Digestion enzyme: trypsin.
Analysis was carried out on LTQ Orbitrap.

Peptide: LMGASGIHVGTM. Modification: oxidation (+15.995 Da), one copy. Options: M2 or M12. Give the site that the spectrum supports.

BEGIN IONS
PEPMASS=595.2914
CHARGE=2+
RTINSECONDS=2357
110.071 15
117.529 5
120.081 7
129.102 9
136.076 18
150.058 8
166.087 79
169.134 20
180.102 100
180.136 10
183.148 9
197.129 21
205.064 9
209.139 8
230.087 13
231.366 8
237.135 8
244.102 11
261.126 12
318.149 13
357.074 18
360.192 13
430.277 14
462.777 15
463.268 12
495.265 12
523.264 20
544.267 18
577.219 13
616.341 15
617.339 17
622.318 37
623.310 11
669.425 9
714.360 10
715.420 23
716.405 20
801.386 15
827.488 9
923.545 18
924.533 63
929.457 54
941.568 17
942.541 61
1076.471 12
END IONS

Modification at M2 explains b3 at 318.149, y8 at 801.386 and y10 at 929.457; modification at M12 does not. Answer: M2 (LM(+15.99)GASGIHVGTM).

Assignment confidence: 99%
Fragment assignments:
- 110.071: imm(H)
- 150.058: y1
- 197.129: b2-CH4SO
- 261.126: b2
- 318.149: b3
- 714.360: y7
- 801.386: y8
- 929.457: y10
- 1076.471: y11